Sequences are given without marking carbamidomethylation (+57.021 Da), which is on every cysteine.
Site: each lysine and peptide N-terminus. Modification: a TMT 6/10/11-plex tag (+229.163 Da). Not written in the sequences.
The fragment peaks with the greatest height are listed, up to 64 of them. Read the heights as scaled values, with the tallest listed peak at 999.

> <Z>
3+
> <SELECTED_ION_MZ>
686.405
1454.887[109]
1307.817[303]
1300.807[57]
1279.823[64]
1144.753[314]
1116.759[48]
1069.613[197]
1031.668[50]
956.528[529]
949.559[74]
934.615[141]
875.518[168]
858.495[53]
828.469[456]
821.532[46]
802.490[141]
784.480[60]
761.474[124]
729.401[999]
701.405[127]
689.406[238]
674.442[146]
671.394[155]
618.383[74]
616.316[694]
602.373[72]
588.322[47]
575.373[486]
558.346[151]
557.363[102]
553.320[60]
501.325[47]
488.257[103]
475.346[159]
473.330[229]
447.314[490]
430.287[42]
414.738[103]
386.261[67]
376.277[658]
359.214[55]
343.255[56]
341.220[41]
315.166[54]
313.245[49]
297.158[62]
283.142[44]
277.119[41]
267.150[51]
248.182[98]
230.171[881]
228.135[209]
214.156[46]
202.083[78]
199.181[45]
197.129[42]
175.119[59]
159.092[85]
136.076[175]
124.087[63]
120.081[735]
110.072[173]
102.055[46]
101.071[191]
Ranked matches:
* EEQIVQLLNSVQAK	0.99
Mods: only the fixed ones | Backbone bonds with an ion: 13 of 13 | Protein: ATP-dependent DNA/RNA helicase DHX36 (DHX36, Q9H2U1) | Residues: 92-105 | Neutral mass: 2056.193 Da | Stretches of unproven order: none
Marked peaks:
729.401: b4
230.171: cleaved tag
616.316: b3
376.277: y1
956.528: b6
447.314: y2
575.373: y3
828.469: b5
228.135: internal VQ
1069.613: b7
101.071: Imm-Q
875.518: y6
558.346: y3-17
674.442: y4
701.405: a4
761.474: y5
488.257: b2
557.363: y3-18
202.083: internal NS
297.158: internal LNS-18
359.214: b1
315.166: internal LNS
858.495: y6-17
588.322: a3
102.055: Imm-E
430.287: y2-17
341.220: internal QIV

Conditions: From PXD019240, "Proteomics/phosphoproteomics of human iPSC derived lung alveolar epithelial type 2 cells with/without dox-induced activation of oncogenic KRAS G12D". Sample species: Homo sapiens. Human iPSC-derived alveolar epithelial type 2 cells (iAEC2s) engineered with a doxycycline-inducible oncogenic KRAS G12D cassette were used to model the earliest events of lung adenocarcinoma initiation. Dox-exposed and vehicle-exposed cells were compared by TMT-labelled deep proteomics and phosphoproteomics; all eight samples were pooled in one TMT set, so every run holds both conditions. Sample conditions: strain: iPSC line with NKX2-1 GFP and SFTPC tdTomato reporters; material: iPSC-derived alveolar epithelial type 2 cells; genotype: doxycycline-inducible KRAS G12D in AAVS1; extract: whole proteome; tmt mix: doxycycline vs vehicle. Digest: trypsin. Acquisition instrument: Q Exactive HF-X. Multiply charged fragments may be listed at their singly charged m/z, since the data were charge-deconvoluted.